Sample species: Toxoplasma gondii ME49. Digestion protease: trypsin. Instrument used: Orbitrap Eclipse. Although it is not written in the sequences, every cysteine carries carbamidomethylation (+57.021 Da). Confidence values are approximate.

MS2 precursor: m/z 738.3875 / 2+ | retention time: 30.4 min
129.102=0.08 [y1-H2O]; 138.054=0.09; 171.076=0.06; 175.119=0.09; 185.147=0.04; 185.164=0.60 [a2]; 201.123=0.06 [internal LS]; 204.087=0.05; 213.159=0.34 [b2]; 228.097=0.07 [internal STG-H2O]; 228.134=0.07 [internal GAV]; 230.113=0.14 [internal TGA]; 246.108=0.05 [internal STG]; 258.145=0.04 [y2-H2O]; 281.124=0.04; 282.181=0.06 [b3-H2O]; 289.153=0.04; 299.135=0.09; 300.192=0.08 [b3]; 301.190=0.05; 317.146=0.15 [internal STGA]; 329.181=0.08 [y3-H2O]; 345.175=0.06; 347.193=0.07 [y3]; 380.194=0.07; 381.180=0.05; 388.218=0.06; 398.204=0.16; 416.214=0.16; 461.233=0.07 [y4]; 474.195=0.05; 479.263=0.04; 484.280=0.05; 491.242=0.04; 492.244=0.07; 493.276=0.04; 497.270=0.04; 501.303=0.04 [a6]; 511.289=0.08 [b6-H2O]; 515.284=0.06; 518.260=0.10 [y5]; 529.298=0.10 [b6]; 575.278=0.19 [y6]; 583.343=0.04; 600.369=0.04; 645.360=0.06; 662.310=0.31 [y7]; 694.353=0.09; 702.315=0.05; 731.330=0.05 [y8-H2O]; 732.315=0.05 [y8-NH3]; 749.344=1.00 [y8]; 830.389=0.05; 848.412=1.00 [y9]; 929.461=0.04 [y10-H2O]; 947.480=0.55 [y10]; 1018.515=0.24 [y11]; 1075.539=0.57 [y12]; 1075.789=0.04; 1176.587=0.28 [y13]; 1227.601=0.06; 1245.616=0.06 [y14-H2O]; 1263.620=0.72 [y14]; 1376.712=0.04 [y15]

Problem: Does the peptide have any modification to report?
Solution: No modification to report.

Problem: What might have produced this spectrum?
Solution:
1. VLSTGAVVSSGGNAEK [99%]